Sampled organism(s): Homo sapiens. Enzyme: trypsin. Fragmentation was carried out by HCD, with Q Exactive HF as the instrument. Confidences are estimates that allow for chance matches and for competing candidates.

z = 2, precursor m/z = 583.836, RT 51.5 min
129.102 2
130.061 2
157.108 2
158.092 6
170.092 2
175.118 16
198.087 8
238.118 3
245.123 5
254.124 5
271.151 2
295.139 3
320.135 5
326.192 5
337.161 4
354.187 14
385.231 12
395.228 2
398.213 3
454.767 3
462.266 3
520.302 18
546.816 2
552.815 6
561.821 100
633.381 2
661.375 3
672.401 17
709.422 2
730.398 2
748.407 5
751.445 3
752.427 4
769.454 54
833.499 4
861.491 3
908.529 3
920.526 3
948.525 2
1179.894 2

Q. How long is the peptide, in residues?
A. 10 residues in total.

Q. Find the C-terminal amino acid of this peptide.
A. R (arginine).

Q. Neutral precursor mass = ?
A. 1165.657 Da, calculated as (m/z − 1.00728) × 2.

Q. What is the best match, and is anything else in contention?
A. (+26)-TNRPPLSLSR (90%)

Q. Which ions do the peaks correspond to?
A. y1-H2O (157.108) | y1-NH3 (158.092) | y1 (175.118) | y2-NH3 (245.123) | internal NR (271.151) | y7++ (385.231) | internal PPLS (395.228) | b3 (398.213) | y8-NH3++ (454.767) | y4 (462.266) | y9++ (520.302) | y6 (672.401) | y7-H2O (751.445) | y7-NH3 (752.427) | y7 (769.454) | y8-NH3 (908.529)

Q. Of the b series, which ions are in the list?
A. b3.

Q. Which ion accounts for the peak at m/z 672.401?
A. m/z 672.401 corresponds to y6, i.e. the last 6 residues (PLSLSR), charge 1+.

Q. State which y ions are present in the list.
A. y1, y4, y6, y7 and y9.